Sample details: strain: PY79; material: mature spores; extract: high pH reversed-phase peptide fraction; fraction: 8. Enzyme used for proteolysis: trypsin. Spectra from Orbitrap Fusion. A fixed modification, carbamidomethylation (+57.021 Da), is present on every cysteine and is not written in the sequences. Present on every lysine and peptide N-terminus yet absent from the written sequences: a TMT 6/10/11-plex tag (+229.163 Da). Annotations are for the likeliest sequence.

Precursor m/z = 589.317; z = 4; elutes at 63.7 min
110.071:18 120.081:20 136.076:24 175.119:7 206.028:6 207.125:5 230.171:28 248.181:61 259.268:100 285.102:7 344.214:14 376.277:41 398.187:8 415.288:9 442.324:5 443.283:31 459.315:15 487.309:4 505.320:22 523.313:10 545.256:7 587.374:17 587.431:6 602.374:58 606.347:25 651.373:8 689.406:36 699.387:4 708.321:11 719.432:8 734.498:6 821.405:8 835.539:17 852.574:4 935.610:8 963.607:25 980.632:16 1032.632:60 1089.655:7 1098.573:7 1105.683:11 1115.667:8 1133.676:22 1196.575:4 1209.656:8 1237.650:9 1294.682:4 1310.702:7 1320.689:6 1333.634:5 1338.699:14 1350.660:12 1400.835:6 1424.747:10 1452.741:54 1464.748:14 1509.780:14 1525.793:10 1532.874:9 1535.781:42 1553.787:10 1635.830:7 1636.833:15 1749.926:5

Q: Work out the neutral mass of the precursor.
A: It is 2353.239 Da, since (m/z − 1.00728) × 4 gives that value.

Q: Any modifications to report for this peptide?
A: No, there is none to report.

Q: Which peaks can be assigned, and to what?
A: 175.119 -> y1 +R, 699.387 -> y5, 1098.573 -> y8 +RNE, 1350.660 -> y10 +HD, 1635.830 -> y13 +TAL, 344.214 -> b1 +N, 443.283 -> b2 +V, 606.347 -> b3 +Y, 719.432 -> b4 +L, 1196.575 -> y9-17, 1333.634 -> y10-17, 415.288 -> a2, 110.071 -> imm(H), 120.081 -> imm(F), 136.076 -> imm(Y), 230.171 -> cleaved tag

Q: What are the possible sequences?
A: NVYLTALHDRNETLFYR
Est. probability: 0.99

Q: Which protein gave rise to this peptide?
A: NAD-dependent malic enzyme 3 (malS, O34389), residues 75 to 91.